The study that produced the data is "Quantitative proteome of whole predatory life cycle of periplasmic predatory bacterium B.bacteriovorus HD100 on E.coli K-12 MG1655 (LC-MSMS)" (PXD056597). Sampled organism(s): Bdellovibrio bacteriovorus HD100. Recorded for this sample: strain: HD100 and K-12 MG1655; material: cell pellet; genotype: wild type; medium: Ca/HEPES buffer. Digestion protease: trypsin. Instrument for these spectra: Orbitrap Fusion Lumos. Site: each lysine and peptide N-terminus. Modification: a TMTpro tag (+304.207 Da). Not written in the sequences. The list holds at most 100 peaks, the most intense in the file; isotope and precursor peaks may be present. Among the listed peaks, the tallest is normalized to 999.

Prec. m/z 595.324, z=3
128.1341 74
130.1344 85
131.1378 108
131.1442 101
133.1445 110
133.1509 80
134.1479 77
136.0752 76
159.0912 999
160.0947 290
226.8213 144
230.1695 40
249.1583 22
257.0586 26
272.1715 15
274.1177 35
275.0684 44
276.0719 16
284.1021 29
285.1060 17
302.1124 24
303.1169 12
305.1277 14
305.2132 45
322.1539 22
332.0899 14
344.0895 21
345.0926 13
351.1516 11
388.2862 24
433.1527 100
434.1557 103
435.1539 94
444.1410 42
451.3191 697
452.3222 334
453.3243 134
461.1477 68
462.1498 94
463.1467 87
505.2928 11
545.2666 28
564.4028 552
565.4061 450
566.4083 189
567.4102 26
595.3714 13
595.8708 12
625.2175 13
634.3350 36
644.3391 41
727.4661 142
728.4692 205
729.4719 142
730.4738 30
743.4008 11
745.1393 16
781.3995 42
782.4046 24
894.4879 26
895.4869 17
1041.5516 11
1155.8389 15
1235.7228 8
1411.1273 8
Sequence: AEEFLFVVGSEPR
Estimated probability: 90%
Calculated monoisotopic mass: 1782.9477 Da | Share of listed intensity explained: 15% | Cleavages seen: 8 of 12 | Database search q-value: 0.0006 | Observed mass: 1782.950 Da | Order not fixed by the main ion series: A1-E2, G9-E11, P12-R13
What each peak is: 272.1715 = y2 +PR; 545.2666 = y5 +GSE; 644.3391 = y6 +V; 743.4008 = y7 +V; 505.2928 = b2 +AE; 634.3350 = b3 +E; 781.3995 = b4 +F; 894.4879 = b5 +L; 1041.5516 = b6 +F; 305.2132 = intact tag; 128.1341 = reporter ion; 130.1344 = reporter ion; 131.1378 = reporter ion; 131.1442 = reporter ion; 133.1445 = reporter ion; 133.1509 = reporter ion; 134.1479 = reporter ion; 782.4046 = b4+i; 895.4869 = b5+i